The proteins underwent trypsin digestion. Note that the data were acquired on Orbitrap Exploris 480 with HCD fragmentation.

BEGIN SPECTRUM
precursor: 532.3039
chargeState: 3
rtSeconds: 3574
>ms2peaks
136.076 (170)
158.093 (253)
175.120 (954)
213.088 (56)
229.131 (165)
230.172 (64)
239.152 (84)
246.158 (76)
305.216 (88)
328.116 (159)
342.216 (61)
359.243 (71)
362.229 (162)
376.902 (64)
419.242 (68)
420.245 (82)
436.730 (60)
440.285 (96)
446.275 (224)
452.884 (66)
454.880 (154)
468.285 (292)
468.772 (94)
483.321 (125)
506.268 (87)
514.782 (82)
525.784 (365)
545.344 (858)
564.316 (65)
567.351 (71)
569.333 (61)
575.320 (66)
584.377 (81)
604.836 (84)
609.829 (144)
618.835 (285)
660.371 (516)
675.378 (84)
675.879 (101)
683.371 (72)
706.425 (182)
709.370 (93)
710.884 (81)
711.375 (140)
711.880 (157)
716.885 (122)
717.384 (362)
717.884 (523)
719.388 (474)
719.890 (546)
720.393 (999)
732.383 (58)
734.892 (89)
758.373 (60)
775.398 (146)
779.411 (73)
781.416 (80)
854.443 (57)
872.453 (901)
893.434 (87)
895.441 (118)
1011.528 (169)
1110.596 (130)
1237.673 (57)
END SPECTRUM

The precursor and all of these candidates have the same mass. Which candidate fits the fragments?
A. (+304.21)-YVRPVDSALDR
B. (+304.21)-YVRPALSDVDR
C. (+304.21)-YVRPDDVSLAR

The answer is C, (+304.21)-YVRPDDVSLAR. b and y ions that find a matching peak: 10 for A, 11 for B and 18 for C.

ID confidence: near certain
Fragment matches: 136.076: Imm-Y | 158.093: y1-NH3 | 175.120: y1 | 213.088: PD internal | 229.131: y2-NH3 | 246.158: y2 | 305.216: whole tag | 328.116: PDD internal | 342.216: y3-NH3 | 359.243: y3 | 362.229: b3 2+ | 436.730: y8 2+ | 440.285: a1 | 446.275: y4 | 468.285: b1 | 506.268: y9-NH3 2+ | 514.782: y9 2+ | 525.784: b6 2+ | 545.344: y5 | 564.316: y10 2+ | 567.351: b2 | 575.320: b7 2+ | 609.829: b8-H2O 2+ | 618.835: b8 2+ | 660.371: y6 | 675.378: b9 2+ | 675.879: b9 2+ isotope | 706.425: b3-NH3 | 758.373: y7-NH3 | 775.398: y7 | 854.443: y8-H2O | 872.453: y8 | 1011.528: y9-NH3 | 1110.596: y10-NH3